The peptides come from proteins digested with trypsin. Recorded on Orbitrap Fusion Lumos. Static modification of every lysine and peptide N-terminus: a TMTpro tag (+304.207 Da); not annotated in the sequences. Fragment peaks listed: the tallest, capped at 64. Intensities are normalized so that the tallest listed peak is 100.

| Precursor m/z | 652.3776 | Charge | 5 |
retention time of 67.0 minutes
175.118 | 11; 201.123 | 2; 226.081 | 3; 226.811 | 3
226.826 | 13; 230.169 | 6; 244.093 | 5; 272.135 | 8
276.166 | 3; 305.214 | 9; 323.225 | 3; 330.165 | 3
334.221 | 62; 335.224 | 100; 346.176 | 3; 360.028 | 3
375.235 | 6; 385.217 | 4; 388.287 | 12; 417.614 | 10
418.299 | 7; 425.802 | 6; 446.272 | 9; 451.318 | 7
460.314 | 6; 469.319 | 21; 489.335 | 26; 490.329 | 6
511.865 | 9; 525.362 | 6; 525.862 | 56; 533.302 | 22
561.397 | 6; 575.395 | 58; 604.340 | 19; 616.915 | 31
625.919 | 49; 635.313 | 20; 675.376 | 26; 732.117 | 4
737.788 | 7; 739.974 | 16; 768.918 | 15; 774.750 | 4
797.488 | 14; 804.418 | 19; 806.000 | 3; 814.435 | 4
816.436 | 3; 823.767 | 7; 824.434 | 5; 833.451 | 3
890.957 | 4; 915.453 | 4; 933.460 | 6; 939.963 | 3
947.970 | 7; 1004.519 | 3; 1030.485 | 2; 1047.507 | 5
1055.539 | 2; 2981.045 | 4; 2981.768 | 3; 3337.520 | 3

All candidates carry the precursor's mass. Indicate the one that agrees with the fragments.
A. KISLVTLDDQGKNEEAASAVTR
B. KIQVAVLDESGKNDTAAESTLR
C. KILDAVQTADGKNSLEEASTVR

Best fit: A
In terms of matched b and y ions, the counts are 21 for A, 3 for B and 5 for C.

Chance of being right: 99%
What each peak is:
175.118  y1
276.166  y2
375.235  y3
446.272  y4
533.302  y5
604.340  y6
675.376  y7
804.418  y8
933.460  y9
1047.507  y10
768.918  y12^2
947.970  y15^2
1004.519  y16^2
425.802  b2^2
469.319  b3^2
525.862  b4^2
575.395  b5^2
625.919  b6^2
739.974  b8^2
797.488  b9^2
737.788  b12^3
915.453  y9-H2O
1030.485  y10-NH3
824.434  y13-NH3^2
460.314  b3-H2O^2
616.915  b6-H2O^2
201.123  IS internal
244.093  DQ internal
330.165  TLD internal
490.329  GK internal
305.214  whole tag